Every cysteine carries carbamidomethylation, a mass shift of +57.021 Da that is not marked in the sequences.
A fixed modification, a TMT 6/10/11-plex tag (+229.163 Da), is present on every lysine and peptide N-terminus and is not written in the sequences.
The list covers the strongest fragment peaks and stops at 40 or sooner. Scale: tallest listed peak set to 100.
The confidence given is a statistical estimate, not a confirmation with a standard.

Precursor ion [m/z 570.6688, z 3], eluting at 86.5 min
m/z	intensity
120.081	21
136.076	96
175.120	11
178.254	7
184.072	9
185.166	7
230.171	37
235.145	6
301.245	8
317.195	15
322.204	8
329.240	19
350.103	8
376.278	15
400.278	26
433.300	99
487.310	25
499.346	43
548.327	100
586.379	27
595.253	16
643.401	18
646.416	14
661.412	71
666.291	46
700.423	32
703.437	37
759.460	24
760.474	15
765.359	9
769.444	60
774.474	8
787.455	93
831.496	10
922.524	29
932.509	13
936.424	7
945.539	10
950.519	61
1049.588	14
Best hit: VGTVGGSYVLN(deam)GK [near certain, 99%]
Theoretical neutral mass: 1708.9765 Da
Precursor mass error: +4.7 ppm
Share of listed intensity explained: 73%
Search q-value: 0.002
Source protein: Translation initiation factor IF-2 (infB, Q24UI6)
Position in protein: 891-903
Organism: Desulfitobacterium hafniense
Measured neutral mass: 1708.985 Da
Residues whose order the peaks leave open: G2-T3
Ion assignments:
376.278: y1+
433.300: y2+
548.327: y3+
661.412: y4+
760.474: y5+
329.240: b1+
487.310: b3+
586.379: b4+
643.401: b5+
700.423: b6+
787.455: b7+
950.519: b8+
1049.588: b9+
769.444: b7-H2O+
932.509: b8-H2O+
301.245: a1+
759.460: a7+
922.524: a8+
136.076: imm Y
230.171: cleaved tag

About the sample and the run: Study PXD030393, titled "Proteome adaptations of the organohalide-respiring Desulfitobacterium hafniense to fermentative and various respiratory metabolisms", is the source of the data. The origin of the sample is Desulfitobacterium hafniense DCB-2. Sample conditions: strain: DCB-2; material: cells; extract: OFF-Gel peptide fraction; fraction: 06. The peptides result from digestion with trypsin. MS instrument: Orbitrap Fusion Lumos | fragmentation: HCD.